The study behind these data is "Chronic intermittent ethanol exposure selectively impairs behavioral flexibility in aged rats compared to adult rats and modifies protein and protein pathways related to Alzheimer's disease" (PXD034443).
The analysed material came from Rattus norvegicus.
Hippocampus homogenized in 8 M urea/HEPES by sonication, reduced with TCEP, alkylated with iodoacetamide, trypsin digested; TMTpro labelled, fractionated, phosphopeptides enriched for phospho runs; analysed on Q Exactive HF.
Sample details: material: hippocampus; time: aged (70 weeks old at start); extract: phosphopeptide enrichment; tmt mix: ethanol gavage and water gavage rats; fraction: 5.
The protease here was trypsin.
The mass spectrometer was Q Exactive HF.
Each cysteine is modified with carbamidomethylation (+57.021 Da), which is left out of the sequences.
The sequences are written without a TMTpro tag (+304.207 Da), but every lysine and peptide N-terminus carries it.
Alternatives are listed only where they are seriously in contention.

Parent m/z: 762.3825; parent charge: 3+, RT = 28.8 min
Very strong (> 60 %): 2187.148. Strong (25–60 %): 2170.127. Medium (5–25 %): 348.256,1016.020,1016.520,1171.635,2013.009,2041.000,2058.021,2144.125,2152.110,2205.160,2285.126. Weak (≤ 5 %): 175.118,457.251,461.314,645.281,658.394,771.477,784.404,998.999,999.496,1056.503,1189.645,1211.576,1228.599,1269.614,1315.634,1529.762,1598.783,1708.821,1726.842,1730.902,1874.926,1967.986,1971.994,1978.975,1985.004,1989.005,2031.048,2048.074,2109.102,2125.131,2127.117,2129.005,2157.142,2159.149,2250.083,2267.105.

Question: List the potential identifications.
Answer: RQS[+79.9663]LTSPDSQSTRPANR
Match confidence: fairly confident, 95%

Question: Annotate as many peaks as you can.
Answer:
- y9, 1016.52
- precursor, 2285.13
- b8-H3PO4, 1171.64
- y9-NH3, 999.50
- y1, 175.12
- y14, 1529.76
- y4, 457.25
- b3-H3PO4, 658.39
- y11, 1228.60
- y11-NH3, 1211.58
- y15-H3PO4, 1598.78
- y16-H3PO4, 1726.84
- y12, 1315.63
- b13-H3PO4, 1730.90
- y7-NH3, 784.40
- b15-H2O, 1978.98
- b1, 461.31
- b4-H3PO4, 771.48
- b8, 1269.61

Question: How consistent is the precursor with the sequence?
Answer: The theoretical m/z is 762.3821, which gives an error of +0.5 ppm.

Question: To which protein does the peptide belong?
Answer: HECT and RLD domain containing E3 ubiquitin protein ligase family member 1 (Herc1, A0A0G2JTT6), residues 2716 to 2732.

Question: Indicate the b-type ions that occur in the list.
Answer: b1 and b8.

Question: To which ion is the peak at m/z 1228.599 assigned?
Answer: What appears at m/z 1228.599 is y11, namely the last 11 residues (PDSQSTRPANR), charge 1+.